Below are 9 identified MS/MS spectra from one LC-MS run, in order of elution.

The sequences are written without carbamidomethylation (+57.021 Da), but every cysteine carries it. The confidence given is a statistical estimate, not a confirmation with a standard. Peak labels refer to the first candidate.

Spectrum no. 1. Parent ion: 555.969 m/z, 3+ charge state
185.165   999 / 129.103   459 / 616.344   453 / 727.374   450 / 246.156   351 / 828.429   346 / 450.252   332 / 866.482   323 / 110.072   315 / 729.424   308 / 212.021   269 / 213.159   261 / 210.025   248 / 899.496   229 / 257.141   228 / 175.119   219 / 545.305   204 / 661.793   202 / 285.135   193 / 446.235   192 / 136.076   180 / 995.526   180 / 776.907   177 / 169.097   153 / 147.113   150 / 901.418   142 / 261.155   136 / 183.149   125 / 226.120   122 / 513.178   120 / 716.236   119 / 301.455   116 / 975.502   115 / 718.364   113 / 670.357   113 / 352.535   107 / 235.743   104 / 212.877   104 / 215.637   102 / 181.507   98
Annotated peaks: 110.07: imm(H), 175.12: y1, 185.17: a2, 213.16: b2, 246.16: y2, 446.24: y4, 545.31: y5, 616.34: y6, 718.36: y13-H2O 2+, 727.37: y13 2+, 729.42: y7, 776.91: y14 2+, 866.48: y8, 995.53: y9
Peptide matches:
#1 IVDTNKEHLAVAEAR, 0.99

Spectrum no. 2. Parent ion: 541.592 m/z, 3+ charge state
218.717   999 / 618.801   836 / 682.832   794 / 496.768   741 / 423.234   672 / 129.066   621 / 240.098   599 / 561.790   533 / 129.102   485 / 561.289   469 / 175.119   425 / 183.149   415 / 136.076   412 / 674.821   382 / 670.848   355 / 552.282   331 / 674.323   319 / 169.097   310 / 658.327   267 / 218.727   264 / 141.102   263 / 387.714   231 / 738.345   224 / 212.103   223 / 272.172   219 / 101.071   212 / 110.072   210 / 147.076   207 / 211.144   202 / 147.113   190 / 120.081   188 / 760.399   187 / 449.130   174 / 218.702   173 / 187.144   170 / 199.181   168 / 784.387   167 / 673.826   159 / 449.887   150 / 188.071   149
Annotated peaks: 101.07: imm(Q), 120.08: imm(F), 175.12: y1, 240.10: b2-H2O, 387.71: y6 2+, 423.23: y7 2+, 496.77: y8 2+, 552.28: y9-H2O 2+, 561.29: y9 2+, 561.79: y9 2+ M+1, 618.80: y10 2+, 658.33: y5-NH3, 673.83: y11-H2O 2+, 674.32: y11-NH3 2+, 674.82: y11-NH3 2+ M+1, 682.83: y11 2+, 738.35: y12-NH3 2+
Peptide matches:
#1 EQQDEFAVESQRR picked at isotope +1, 0.99

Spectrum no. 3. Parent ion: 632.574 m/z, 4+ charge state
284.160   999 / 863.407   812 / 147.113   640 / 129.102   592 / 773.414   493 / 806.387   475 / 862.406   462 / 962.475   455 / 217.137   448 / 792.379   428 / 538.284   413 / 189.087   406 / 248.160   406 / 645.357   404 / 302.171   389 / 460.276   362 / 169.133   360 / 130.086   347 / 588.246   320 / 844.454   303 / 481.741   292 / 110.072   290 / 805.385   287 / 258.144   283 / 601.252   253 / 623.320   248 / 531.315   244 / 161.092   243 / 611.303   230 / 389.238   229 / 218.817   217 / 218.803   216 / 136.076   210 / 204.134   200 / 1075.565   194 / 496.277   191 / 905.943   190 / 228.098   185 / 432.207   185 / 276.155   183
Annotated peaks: 110.07: imm(H), 129.10: y1-H2O, 130.09: y1-NH3, 136.08: imm(Y), 147.11: y1, 217.14: a2, 258.14: y2-H2O, 276.16: y2, 389.24: y3, 460.28: y4, 531.32: y5, 645.36: y6, 773.41: y8, 792.38: b13 2+, 844.45: y9, 905.94: b16 2+
Peptide matches:
#1 IMELHHDKHHAAYVAGANAALEK picked at isotope +1, 0.90

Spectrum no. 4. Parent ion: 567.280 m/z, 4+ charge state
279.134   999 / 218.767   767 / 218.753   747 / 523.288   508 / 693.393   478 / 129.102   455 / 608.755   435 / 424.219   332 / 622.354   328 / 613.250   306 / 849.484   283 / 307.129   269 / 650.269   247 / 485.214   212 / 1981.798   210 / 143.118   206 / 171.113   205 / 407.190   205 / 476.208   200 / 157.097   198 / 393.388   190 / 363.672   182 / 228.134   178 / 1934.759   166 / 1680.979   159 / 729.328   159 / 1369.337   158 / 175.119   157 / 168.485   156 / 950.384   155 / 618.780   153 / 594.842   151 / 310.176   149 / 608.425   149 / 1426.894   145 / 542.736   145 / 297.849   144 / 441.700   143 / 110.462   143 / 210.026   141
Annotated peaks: 129.10: y1-H2O, 228.13: GVA internal, 307.13: b5 2+, 310.18: y2, 363.67: b6 2+, 407.19: b7 2+, 424.22: y3, 441.70: b8-H2O 2+, 485.21: b9-H2O 2+, 523.29: y4, 608.76: b11 2+, 613.25: b5, 622.35: y5, 650.27: b12-H2O 2+, 693.39: y6, 849.48: y8
Peptide matches:
#1 M(+15.99)RHGDISSSNDTVGVAVVNYK picked at isotope +1, 0.95

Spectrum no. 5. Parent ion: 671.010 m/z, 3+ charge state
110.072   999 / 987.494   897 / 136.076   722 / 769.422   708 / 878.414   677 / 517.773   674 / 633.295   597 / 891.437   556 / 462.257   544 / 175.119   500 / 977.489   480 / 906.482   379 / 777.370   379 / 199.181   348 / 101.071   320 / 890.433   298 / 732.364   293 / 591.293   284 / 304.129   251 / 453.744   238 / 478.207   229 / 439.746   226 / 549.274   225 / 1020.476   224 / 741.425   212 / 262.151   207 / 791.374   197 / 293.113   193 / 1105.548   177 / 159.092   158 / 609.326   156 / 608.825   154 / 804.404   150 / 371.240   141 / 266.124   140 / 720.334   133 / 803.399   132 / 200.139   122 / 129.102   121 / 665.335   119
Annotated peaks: 101.07: imm(Q), 110.07: imm(H), 159.09: imm(W), 175.12: y1, 266.12: HQ internal, 371.24: b3, 453.74: b8 2+, 478.21: y4, 517.77: b9 2+, 591.29: y5, 608.83: b11-H2O 2+, 609.33: b11-H2O 2+ M+1, 665.34: prec-NH3 3+, 741.43: a7, 769.42: b7, 777.37: y6, 878.41: y7, 890.43: y15-NH3 2+, 906.48: b8, 977.49: y8, 1105.55: y9
Peptide matches:
#1 TLRPETAHQVTWLMGDR, 0.99

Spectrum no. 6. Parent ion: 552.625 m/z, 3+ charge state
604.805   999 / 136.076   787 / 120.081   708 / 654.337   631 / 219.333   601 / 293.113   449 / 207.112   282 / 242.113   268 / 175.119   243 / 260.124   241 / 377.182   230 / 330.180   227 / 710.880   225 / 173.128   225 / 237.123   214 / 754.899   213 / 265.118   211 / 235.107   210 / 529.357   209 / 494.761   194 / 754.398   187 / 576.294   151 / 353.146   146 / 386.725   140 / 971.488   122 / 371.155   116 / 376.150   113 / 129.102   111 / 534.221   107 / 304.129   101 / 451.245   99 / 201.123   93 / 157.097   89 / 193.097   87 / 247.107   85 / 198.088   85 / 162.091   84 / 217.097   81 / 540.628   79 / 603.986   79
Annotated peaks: 120.08: imm(F), 129.10: VG-CO internal, 136.08: imm(Y), 157.10: VG internal, 173.13: SI-CO internal, 175.12: y1, 201.12: SI internal, 207.11: a2, 217.10: b2-H2O, 235.11: b2, 330.18: b3-H2O, 386.73: y7 2+, 451.25: y8 2+, 494.76: y9 2+, 529.36: y4, 576.29: y10 2+, 604.81: y11 2+, 654.34: y12 2+, 710.88: y13 2+, 754.40: y14 2+, 754.90: y14 2+ M+1, 971.49: y9-NH3
Peptide matches:
#1 FSIVGYSEGADVVRR picked at isotope +1, 0.99

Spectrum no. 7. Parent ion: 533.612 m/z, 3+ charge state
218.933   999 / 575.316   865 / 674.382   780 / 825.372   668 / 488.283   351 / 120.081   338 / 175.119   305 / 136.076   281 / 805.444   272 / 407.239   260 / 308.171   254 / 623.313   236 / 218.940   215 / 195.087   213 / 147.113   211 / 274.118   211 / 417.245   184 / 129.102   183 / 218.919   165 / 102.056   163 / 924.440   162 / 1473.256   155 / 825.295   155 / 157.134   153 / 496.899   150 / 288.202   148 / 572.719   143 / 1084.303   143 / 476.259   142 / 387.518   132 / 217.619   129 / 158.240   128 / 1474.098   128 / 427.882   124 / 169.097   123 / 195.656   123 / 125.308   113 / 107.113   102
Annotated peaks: 102.06: imm(E), 175.12: y1, 195.09: b2, 308.17: b3, 407.24: b4, 417.25: y3, 476.26: b5-H2O, 488.28: y4, 575.32: y5, 623.31: b6, 674.38: y6, 825.37: b8, 924.44: b9
Peptide matches:
#1 HGIVSESDVVSALER picked at isotope +1, 0.99

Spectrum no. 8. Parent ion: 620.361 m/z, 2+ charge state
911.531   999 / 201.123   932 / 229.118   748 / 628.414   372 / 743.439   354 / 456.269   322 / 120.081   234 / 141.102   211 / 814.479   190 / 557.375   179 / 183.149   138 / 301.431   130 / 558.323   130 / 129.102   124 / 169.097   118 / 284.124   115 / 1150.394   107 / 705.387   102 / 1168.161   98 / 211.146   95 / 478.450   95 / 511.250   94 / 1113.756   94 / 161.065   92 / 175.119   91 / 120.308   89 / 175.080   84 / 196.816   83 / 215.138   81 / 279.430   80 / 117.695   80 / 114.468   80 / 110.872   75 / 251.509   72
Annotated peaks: 141.10: PA-CO internal, 169.10: PA internal, 175.12: y1, 201.12: a2, 229.12: b2, 284.12: PAD internal, 456.27: y9 2+, 511.25: PADAGV internal, 557.38: y5, 628.41: y6, 743.44: y7, 814.48: y8, 911.53: y9
Peptide matches:
#1 DIVPADAGVIIR picked at isotope +1, 0.99

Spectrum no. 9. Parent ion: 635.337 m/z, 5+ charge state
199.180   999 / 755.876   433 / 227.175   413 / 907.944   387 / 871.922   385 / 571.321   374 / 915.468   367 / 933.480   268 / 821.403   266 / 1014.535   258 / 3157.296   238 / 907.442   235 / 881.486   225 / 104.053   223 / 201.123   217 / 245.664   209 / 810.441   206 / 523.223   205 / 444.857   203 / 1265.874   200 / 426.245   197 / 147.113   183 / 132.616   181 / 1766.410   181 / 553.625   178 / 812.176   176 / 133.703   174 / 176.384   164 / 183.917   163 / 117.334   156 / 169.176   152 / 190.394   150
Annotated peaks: 104.05: imm(M), 147.11: y1, 199.18: a2, 201.12: y2-NH3, 227.18: b2, 426.25: y4, 571.32: b11-H2O 2+, 755.88: y15 2+, 810.44: y8, 821.40: y16 2+, 871.92: y17 2+, 881.49: y9, 907.44: y18 2+, 907.94: y18 2+ M+1, 915.47: y27 3+
Peptide matches:
#1 ILAEANHPLVTVVATMDEAADKAAELAHAAK picked at isotope +2, 0.85

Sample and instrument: The digestion used trypsin. Spectra were acquired by HCD fragmentation; the instrument was Q Exactive.